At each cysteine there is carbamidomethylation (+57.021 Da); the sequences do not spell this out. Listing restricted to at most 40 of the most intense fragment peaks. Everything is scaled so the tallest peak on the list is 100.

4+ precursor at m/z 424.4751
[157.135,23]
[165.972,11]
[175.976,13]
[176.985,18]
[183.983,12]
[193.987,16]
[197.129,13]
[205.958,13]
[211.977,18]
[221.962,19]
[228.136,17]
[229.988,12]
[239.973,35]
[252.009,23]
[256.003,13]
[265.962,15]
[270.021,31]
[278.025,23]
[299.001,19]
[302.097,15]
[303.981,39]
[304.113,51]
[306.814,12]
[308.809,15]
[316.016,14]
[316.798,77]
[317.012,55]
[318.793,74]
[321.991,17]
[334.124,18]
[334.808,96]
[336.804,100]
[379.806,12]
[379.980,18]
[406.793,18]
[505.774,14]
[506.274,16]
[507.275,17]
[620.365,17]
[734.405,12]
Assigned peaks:
y8 2+ 505.774
a2 157.135
y8 2+ 13C 506.274
Leading candidate: AIELEELEQHKAER (about even, 60%)

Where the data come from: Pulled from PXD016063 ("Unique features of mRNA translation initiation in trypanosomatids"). The study's record names Leishmania tarentolae and Trypanosoma cruzi strain CL Brener. Digestion enzyme: trypsin. The instrument was Q Exactive.